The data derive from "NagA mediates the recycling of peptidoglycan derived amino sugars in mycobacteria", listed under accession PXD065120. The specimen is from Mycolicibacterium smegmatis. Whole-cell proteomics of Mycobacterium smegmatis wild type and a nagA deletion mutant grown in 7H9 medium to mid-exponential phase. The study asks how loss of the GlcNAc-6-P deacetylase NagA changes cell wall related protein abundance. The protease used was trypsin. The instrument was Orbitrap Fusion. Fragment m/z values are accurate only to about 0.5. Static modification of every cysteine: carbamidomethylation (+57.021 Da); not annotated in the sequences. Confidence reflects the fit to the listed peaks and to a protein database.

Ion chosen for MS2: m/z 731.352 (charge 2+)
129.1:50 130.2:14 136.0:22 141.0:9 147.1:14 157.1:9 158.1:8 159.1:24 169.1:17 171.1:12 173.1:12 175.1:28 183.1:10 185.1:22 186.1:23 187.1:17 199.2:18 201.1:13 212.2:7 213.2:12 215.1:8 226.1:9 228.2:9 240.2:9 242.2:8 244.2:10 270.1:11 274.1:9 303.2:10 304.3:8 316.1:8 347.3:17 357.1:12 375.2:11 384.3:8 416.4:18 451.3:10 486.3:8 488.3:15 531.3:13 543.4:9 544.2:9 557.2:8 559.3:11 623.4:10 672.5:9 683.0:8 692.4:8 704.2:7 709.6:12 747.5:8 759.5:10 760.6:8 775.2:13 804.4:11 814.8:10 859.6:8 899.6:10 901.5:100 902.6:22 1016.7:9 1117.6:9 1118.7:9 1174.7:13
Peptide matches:
1) SSISWPGSEDAVAR, probability 99%
Mods: none | Elemental formula: C62H96N18O23 | Theoretical neutral mass: 1460.6896 Da | Bonds covered: 8 of 13 | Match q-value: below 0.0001 | Protein match: DinB-like domain-containing protein (MSMEG_3910, A0QZ61) | Position in protein: 91-104 | Residues whose order the peaks leave open: S1-I3, S8-E9, V12-R14
Labelled peaks:
129.1 50 unknown
130.2 14 unknown
136.0 22 unknown
141.0 9 unknown
147.1 14 a2
157.1 9 b2-H2O
158.1 8 unknown
159.1 24 imm. W
169.1 17 unknown
171.1 12 unknown
173.1 12 unknown
175.1 28 b2 or y1
183.1 10 unknown
185.1 22 unknown
186.1 23 unknown
187.1 17 unknown
199.2 18 unknown
201.1 13 unknown
212.2 7 unknown
213.2 12 unknown
215.1 8 unknown
226.1 9 unknown
228.2 9 y2-H2O
240.2 9 unknown
242.2 8 unknown
244.2 10 unknown
270.1 11 b3-H2O
274.1 9 unknown
303.2 10 unknown
304.3 8 unknown
316.1 8 unknown
347.3 17 a4
357.1 12 b4-H2O
375.2 11 b4
384.3 8 unknown
416.4 18 y4
451.3 10 y9^2
486.3 8 unknown
488.3 15 unknown
531.3 13 y5
543.4 9 b5-H2O
544.2 9 unknown
557.2 8 unknown
559.3 11 unknown
623.4 10 unknown
672.5 9 unknown
683.0 8 unknown
692.4 8 unknown
704.2 7 unknown
709.6 12 unknown
747.5 8 y7
759.5 10 unknown
760.6 8 unknown
775.2 13 unknown
804.4 11 y8
814.8 10 unknown
859.6 8 unknown
899.6 10 unknown
901.5 100 y9
902.6 22 y9 isotope
1016.7 9 unknown
1117.6 9 b11
1118.7 9 unknown
1174.7 13 y11